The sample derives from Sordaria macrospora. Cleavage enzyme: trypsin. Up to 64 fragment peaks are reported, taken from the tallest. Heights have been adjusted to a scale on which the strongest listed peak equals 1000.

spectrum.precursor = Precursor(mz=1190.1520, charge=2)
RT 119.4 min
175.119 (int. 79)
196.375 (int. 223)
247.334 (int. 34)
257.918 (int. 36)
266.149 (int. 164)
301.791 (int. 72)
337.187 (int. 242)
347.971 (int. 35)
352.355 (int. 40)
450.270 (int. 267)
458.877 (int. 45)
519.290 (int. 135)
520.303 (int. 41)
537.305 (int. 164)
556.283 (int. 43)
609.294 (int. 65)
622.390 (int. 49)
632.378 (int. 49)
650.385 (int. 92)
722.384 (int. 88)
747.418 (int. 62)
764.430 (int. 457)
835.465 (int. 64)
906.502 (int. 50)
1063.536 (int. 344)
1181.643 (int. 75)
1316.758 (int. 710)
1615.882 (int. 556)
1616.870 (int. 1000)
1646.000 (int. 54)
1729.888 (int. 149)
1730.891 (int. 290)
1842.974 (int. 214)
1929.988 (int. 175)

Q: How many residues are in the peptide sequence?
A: Length: 23 residues.

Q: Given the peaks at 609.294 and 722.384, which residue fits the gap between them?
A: The separation is 113.090, consistent with leucine or isoleucine (L/I) at residue mass 113.084.

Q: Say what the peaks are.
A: 175.12 = y1 +R; 609.29 = y5; 722.38 = y6 +L; 835.47 = y7 +L; 906.50 = y8 +A; 1316.76 = y12; 1615.88 = y15 +PSD; 1729.89 = y16 +N; 1842.97 = y17 +L; 266.15 = b3 +PPA; 337.19 = b4 +A; 450.27 = b5 +L; 537.31 = b6 +S; 650.39 = b7 +L; 764.43 = b8 +N; 1063.54 = b11 +PSD; 519.29 = b6-H2O; 632.38 = b7-H2O; 622.39 = a7; 1181.64 = p-NH3 2+; 1730.89 = y16 isotope

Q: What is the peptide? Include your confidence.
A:
#1 PPAALSLNPSDPISLALLSAFER, very high, 99%

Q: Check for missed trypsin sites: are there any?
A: No missed cleavages.

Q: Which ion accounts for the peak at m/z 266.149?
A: At m/z 266.149: b3, corresponding to the first 3 residues (PPA), charge 1+.

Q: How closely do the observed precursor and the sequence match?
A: +2.1 ppm, based on a calculated m/z of 1190.1496.

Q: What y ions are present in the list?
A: y1, y5, y6, y7, y8, y12, y15, y16 and y17.